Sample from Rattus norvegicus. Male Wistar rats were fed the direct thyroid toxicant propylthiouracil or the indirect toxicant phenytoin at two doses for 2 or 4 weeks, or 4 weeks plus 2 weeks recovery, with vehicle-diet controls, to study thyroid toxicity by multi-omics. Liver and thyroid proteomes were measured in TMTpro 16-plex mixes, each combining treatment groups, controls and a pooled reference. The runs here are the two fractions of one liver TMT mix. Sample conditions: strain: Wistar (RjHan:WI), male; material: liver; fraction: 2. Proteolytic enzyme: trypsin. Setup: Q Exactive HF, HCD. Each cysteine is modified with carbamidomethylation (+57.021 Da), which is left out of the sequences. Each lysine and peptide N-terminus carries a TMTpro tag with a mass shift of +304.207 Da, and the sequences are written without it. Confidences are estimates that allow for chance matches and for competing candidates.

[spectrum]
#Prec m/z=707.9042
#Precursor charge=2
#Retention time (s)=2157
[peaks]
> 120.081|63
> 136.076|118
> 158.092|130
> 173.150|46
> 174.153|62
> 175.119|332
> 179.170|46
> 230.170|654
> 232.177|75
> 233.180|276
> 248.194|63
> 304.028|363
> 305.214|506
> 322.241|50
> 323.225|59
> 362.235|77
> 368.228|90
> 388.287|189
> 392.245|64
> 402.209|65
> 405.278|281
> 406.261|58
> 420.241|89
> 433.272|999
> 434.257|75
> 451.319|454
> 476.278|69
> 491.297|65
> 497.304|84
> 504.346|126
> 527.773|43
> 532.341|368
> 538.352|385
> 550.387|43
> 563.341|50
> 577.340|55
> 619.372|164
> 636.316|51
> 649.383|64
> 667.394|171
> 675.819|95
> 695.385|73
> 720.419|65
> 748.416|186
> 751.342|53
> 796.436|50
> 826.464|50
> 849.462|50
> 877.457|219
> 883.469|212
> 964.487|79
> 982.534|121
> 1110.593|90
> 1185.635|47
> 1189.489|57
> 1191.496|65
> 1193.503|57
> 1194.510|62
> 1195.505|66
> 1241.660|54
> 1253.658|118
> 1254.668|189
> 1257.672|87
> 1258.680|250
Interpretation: QVSEESK
Certainty: 99%
Other possibilities: none found
Bonds covered: 6 of 6 | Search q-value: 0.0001 | From protein: SEC23-interacting protein (Sec23ip, A6IA18) | Position in protein: 621-627 | Taxon: Rattus norvegicus | Neutral mass: 1413.794 Da | Order not shown by the fragments: none
Peak annotations:
305.214  whole tag
405.278  a1
433.272  b1
451.319  y1
504.346  a2
532.341  b2
538.352  y2
619.372  b3
649.383  y3-H2O
667.394  y3
720.419  a4
748.416  b4
796.436  y4
849.462  a5
877.457  b5
883.469  y5
964.487  b6
982.534  y6